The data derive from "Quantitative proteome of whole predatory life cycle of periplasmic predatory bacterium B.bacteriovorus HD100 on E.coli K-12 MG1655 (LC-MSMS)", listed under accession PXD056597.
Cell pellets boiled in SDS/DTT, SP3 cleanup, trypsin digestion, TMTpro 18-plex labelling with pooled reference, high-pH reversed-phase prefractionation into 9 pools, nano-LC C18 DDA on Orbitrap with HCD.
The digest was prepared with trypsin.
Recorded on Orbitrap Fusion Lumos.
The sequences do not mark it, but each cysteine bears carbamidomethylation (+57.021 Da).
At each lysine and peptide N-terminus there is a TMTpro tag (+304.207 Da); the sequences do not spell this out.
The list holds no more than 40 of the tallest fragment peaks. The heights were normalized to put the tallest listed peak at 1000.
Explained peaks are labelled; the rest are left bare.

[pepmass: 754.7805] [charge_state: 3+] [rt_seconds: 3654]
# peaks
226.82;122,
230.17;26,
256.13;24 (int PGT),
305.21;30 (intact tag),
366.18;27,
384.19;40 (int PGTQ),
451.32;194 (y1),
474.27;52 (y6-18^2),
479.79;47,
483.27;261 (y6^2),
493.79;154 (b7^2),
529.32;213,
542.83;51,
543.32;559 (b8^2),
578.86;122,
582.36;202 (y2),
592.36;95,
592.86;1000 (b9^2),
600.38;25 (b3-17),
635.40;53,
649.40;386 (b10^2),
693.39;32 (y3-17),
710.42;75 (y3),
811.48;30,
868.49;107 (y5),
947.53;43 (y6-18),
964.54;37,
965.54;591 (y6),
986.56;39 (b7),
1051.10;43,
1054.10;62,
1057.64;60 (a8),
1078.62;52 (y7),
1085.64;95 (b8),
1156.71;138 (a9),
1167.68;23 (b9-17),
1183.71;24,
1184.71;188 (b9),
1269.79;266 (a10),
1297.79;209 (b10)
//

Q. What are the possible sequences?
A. GRVPANSVVIPGTQMK (0.99)

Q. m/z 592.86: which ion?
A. The peak at m/z 592.86 belongs to b9^2, i.e. the first 9 residues (GRVPANSVV), charge 2+.

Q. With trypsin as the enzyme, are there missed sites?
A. 1; cleavage was missed after R2.